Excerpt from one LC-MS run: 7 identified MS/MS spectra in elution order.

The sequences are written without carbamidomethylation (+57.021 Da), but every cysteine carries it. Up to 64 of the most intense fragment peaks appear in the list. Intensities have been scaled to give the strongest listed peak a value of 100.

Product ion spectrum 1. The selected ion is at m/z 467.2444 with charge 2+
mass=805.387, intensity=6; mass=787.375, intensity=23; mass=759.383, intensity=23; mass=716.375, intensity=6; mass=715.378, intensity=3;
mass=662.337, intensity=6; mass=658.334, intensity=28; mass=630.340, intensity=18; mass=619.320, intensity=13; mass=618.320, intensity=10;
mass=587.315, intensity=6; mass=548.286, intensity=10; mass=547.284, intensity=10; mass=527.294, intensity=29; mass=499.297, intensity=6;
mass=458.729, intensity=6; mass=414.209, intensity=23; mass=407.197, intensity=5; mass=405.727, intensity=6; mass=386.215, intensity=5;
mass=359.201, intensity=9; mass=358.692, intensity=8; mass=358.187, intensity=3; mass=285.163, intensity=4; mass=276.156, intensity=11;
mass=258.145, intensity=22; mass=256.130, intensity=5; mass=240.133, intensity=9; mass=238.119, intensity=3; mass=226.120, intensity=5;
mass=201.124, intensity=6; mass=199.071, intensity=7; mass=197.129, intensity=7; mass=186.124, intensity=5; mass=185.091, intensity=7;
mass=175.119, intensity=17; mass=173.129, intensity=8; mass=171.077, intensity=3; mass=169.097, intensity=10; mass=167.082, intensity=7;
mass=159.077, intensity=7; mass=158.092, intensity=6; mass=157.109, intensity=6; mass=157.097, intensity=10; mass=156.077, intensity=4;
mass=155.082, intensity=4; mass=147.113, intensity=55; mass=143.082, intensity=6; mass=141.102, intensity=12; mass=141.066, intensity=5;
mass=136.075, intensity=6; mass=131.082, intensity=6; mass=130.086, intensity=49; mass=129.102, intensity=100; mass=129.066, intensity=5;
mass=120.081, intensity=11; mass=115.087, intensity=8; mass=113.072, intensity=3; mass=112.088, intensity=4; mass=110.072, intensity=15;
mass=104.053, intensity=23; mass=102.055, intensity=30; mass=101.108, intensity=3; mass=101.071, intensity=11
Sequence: RQELMEK (0.95)
Mods: none
Molecular formula: C38H68N12O13S
Calculated mass: 932.4750 Da
Bonds covered: 4 of 6
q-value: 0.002
Protein: A-kinase anchor protein 8 (AKAP8, O43823)
Peaks accounted for:
129.102 → y1-H2O
147.113 → y1
130.086 → y1-NH3
102.055 → immonium E
527.294 → b4
658.334 → b5
759.383 → a6
414.209 → b3
787.375 → b6
104.053 → immonium M
258.145 → y2-H2O
630.340 → a5
101.071 → immonium Q
276.156 → y2
458.729 → precursor-NH3++
499.297 → a4
407.197 → y3
386.215 → a3
112.088 → immonium R-NH3
101.108 → immonium K

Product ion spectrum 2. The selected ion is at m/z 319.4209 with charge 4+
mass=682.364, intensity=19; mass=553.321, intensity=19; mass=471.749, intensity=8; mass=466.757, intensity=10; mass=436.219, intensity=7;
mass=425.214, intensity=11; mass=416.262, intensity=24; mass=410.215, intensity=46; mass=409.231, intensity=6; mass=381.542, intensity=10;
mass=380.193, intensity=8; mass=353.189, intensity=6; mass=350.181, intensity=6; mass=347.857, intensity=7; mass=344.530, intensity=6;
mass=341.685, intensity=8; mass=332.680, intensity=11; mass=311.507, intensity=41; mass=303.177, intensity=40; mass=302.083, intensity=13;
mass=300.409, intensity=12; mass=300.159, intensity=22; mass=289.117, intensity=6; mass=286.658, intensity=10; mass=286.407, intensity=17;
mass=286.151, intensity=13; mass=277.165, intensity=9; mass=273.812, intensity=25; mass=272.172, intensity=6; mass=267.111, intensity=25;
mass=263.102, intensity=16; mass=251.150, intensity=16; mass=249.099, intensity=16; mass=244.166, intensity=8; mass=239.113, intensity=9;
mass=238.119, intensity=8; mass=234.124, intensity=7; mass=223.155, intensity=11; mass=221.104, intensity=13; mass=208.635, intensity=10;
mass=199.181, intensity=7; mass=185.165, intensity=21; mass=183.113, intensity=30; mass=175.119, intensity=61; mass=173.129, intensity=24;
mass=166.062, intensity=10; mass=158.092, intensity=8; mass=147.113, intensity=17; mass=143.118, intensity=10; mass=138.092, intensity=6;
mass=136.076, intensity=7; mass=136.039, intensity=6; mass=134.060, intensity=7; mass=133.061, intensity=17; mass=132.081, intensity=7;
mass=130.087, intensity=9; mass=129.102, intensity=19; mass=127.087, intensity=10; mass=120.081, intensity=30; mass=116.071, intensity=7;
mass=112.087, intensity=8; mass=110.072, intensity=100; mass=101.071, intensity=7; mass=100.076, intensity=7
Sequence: DQVLHEHIQR (0.99)
Mods: none
Molecular formula: C54H87N19O17
Calculated mass: 1273.6527 Da
Bonds covered: 8 of 9
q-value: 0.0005
Protein: GTPase-activating protein and VPS9 domain-containing protein 1 (GAPVD1, Q14C86)
Peaks accounted for:
110.072 → immonium H
175.119 → y1
410.215 → y6++
311.507 → y7+++
303.177 → y2
267.111 → internal HE
273.812 → y6+++
416.262 → y3
682.364 → y5
553.321 → y4
249.099 → internal HE-H2O
251.150 → internal LH
286.151 → y2-NH3
332.680 → y5-H2O++
223.155 → internal LH-CO
466.757 → y7++
208.635 → y3++
239.113 → internal HE-CO
277.165 → y4++
112.087 → immonium R-NH3
158.092 → y1-NH3
380.193 → internal LHE
341.685 → y5++
101.071 → immonium Q
344.530 → y8+++

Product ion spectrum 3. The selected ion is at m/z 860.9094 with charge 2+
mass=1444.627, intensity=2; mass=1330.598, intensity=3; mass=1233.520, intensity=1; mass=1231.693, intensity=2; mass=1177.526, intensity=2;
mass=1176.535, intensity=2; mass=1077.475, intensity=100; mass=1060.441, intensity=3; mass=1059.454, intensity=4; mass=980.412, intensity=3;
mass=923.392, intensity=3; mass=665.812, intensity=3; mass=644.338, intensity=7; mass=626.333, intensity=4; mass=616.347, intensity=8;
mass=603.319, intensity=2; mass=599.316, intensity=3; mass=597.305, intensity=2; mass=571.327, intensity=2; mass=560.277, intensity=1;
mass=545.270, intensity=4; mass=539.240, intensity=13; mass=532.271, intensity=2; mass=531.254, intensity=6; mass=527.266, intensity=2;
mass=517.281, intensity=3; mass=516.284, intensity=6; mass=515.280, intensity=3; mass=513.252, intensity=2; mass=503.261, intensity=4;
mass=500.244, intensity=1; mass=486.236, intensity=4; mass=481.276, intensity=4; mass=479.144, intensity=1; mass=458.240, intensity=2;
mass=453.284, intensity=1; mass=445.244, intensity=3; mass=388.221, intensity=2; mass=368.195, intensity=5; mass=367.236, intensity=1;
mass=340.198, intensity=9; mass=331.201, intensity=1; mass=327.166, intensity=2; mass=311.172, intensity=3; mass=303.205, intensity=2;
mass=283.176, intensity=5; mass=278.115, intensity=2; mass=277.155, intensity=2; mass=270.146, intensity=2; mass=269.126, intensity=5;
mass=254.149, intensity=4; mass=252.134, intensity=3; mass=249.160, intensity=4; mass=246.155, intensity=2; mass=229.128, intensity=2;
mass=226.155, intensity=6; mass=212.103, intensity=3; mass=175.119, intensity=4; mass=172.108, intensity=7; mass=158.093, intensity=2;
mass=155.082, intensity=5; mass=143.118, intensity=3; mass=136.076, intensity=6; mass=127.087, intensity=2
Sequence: LYGGPGVPGGSSCGTQAR (0.90)
Mods: only the fixed ones
Molecular formula: C71H113N23O25S
Calculated mass: 1719.7999 Da
Bonds covered: 8 of 17
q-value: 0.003
Protein: Heat shock 70 kDa protein 6 (HSPA6, P17066)
Peaks accounted for:
1077.475 → y11
539.240 → y11++
616.347 → a7
644.338 → b7
136.076 → immonium Y
269.126 → internal GGPG
155.082 → internal GP
175.119 → y1
626.333 → b7-H2O
1059.454 → y11-H2O
254.149 → internal PGV
545.270 → b6
249.160 → a2
1060.441 → y11-NH3
980.412 → y10
923.392 → y9
1330.598 → y14
665.812 → y14++
212.103 → internal GGP
311.172 → internal GPGV
277.155 → b2
127.087 → internal GP-CO
527.266 → b6-H2O
246.155 → y2
1176.535 → y12
458.240 → y4-NH3
158.093 → y1-NH3
229.128 → y2-NH3
278.115 → internal YGG

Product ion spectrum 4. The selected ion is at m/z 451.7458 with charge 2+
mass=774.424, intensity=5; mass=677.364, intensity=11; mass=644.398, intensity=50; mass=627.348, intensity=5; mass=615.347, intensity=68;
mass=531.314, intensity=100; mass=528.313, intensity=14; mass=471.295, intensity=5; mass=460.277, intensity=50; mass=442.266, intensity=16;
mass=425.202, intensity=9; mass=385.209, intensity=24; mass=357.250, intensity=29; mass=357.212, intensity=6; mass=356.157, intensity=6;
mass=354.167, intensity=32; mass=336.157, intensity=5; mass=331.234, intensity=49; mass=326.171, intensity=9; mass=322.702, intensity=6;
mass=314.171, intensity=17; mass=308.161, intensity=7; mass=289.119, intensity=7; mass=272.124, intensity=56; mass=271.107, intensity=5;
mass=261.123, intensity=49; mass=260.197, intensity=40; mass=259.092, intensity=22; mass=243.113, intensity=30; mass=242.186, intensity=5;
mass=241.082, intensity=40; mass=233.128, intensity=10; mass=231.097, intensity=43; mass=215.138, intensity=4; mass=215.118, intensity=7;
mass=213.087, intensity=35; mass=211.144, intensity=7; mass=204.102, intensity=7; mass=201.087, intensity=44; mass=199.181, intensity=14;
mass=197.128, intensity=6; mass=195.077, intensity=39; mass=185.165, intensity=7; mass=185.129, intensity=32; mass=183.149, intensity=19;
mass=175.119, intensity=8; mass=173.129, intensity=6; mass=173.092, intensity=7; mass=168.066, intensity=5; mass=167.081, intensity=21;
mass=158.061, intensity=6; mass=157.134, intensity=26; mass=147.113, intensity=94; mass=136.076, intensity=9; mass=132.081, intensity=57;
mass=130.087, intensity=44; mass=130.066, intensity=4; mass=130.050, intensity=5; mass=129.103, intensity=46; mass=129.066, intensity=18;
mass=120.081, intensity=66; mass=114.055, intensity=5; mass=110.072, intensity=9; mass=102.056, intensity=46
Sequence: EELAEALK (0.99)
Mods: none
Molecular formula: C39H67N9O15
Calculated mass: 901.4757 Da
Bonds covered: 6 of 7
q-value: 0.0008
Protein: DNA replication licensing factor MCM4 (MCM4, P33991)
Peaks accounted for:
531.314 → y5
147.113 → y1
272.124 → internal AEA
460.277 → y4
644.398 → y6
331.234 → y3
102.056 → a1
129.103 → y1-H2O
201.087 → internal AE
130.087 → y1-NH3
231.097 → a2
241.082 → b2-H2O
260.197 → y2
354.167 → b3-H2O
185.129 → internal LA
157.134 → internal LA-CO
385.209 → internal LAEA
259.092 → b2
314.171 → internal ELA
442.266 → y4-H2O
425.202 → b4-H2O
173.092 → internal AE-CO
322.702 → y6++
242.186 → y2-H2O

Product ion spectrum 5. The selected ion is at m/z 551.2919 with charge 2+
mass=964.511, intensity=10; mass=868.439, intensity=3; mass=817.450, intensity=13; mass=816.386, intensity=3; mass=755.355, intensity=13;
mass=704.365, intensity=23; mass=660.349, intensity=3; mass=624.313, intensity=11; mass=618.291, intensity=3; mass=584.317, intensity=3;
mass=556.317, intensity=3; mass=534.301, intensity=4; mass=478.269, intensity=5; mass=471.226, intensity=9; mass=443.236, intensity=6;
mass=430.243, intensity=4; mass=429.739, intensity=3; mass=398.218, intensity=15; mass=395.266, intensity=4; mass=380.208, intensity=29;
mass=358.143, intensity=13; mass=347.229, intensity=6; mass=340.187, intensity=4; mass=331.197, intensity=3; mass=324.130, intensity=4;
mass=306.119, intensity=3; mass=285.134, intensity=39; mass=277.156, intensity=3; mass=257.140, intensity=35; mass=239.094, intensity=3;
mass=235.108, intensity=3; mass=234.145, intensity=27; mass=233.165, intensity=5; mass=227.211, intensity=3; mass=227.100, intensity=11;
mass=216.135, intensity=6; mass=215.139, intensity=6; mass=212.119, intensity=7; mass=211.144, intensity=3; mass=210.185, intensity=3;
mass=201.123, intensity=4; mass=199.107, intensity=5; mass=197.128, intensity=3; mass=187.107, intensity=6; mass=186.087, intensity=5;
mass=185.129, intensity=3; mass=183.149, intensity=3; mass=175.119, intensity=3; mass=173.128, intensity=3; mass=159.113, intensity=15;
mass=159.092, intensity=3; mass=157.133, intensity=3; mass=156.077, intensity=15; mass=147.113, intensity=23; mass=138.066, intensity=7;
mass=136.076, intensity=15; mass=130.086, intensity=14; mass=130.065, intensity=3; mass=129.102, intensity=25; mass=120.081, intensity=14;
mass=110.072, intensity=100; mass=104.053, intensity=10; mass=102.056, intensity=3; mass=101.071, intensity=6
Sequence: HFLPEMLSK (0.99)
Mods: none
Molecular formula: C51H80N12O13S
Calculated mass: 1100.5689 Da
Bonds covered: 7 of 8
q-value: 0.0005
Protein: Eukaryotic translation initiation factor 4 gamma 2 (EIF4G2, P78344)
Peaks accounted for:
110.072 → immonium H
285.134 → b2
257.140 → a2
380.208 → b3-H2O
234.145 → y2
129.102 → y1-H2O
147.113 → y1
704.365 → y6
398.218 → b3
130.086 → y1-NH3
120.081 → immonium F
358.143 → internal PEM
817.450 → y7
755.355 → b6
624.313 → b5
104.053 → immonium M
964.511 → y8
471.226 → internal LPEM
216.135 → y2-H2O
347.229 → y3
478.269 → y4
201.123 → internal LS
340.187 → internal LPE
183.149 → internal LP-CO
211.144 → internal LP
102.056 → immonium E
868.439 → b7
173.128 → internal LS-CO

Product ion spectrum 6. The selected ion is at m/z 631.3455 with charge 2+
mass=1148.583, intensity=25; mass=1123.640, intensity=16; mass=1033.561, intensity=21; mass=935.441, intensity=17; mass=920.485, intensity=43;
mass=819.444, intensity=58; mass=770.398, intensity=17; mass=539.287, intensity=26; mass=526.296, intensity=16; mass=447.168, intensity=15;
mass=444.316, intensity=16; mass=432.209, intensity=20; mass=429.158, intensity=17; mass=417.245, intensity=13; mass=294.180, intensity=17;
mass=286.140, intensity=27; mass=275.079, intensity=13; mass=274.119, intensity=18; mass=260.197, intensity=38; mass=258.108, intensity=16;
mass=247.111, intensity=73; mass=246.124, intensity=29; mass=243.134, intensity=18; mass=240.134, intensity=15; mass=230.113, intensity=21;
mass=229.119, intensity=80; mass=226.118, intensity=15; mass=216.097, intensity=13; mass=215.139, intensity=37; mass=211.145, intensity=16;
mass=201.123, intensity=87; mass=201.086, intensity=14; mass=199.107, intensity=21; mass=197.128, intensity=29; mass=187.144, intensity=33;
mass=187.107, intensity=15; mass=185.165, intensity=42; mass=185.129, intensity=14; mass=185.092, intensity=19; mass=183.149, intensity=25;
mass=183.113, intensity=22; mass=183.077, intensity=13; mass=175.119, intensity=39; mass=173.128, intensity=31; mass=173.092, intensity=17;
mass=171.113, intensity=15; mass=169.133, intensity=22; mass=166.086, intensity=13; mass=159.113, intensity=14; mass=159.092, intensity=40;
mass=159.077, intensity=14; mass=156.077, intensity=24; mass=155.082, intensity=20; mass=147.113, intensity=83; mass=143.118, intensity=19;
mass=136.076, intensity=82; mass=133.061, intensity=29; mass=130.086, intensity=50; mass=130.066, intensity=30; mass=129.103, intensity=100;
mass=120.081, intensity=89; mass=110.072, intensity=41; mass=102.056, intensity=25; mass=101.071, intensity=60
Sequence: LDLTNCTAILK (0.99)
Mods: only the fixed ones
Molecular formula: C54H96N14O18S
Calculated mass: 1260.6748 Da
Bonds covered: 7 of 10
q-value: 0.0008
Peaks accounted for:
129.103 → y1-H2O
201.123 → a2
147.113 → y1
229.119 → b2
819.444 → y7
130.086 → y1-NH3
920.485 → y8
260.197 → y2
539.287 → b5-H2O
1148.583 → y10
1033.561 → y9
444.316 → y4
447.168 → internal NCTA

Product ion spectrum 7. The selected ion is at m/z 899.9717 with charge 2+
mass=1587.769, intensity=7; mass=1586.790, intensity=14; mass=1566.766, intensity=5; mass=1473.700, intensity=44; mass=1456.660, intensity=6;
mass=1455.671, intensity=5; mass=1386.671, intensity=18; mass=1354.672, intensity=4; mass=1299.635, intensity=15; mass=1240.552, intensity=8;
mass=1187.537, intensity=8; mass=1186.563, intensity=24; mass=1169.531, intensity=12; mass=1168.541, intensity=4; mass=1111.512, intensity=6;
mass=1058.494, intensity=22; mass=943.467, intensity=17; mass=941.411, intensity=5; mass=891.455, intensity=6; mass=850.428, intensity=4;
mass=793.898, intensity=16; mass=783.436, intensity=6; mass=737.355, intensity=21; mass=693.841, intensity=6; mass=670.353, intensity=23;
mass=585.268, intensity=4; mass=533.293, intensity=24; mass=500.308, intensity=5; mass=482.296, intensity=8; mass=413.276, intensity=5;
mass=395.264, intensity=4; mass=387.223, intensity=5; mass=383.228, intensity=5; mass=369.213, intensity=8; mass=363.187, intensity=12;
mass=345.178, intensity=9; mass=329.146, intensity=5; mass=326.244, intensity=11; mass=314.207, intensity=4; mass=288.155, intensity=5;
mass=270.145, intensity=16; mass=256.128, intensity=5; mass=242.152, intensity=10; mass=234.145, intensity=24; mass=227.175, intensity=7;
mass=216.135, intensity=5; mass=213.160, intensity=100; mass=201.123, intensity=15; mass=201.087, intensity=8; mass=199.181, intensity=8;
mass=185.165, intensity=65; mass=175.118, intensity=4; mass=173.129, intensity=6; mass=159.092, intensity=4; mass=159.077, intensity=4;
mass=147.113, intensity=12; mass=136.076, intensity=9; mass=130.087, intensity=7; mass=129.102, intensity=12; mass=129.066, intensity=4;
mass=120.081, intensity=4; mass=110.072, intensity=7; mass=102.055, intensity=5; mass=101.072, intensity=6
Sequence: VLISSLQDCLHGIESK (0.99)
Mods: only the fixed ones
Molecular formula: C77H131N21O26S
Calculated mass: 1797.9295 Da
Bonds covered: 13 of 15
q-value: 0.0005
Protein: Cleavage and polyadenylation specificity factor subunit 6 (CPSF6, Q16630)
Peaks accounted for:
213.160 → b2
185.165 → a2
1473.700 → y13
234.145 → y2
1186.563 → y10
533.293 → y5
670.353 → y6
1058.494 → y9
737.355 → y13++
1386.671 → y12
943.467 → y8
793.898 → y14++
270.145 → internal ISS-H2O
1299.635 → y11
201.123 → internal IS
1586.790 → y14
147.113 → y1
129.102 → y1-H2O
1169.531 → y10-NH3
363.187 → y3
326.244 → b3
242.152 → internal LQ
345.178 → y3-H2O
199.181 → internal LI-CO
482.296 → b5-H2O
130.087 → y1-NH3
227.175 → internal LI
110.072 → immonium H
693.841 → y12++
783.436 → y7
173.129 → internal IS-CO
101.072 → immonium Q
891.455 → precursor-NH3++
500.308 → b5
413.276 → b4
288.155 → internal ISS
102.055 → immonium E
216.135 → y2-H2O
314.207 → internal LIS
395.264 → b4-H2O
585.268 → y10-NH3++
1168.541 → y10-H2O

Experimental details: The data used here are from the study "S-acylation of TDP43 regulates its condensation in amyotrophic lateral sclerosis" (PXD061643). The sample originates from Homo sapiens. Experimental condition: strain: SH-SY5Y; material: cells; genotype: TurboID-TDP43 wild type; extract: streptavidin pull-down. Digestion protease: trypsin. Instrument: Q Exactive, HCD.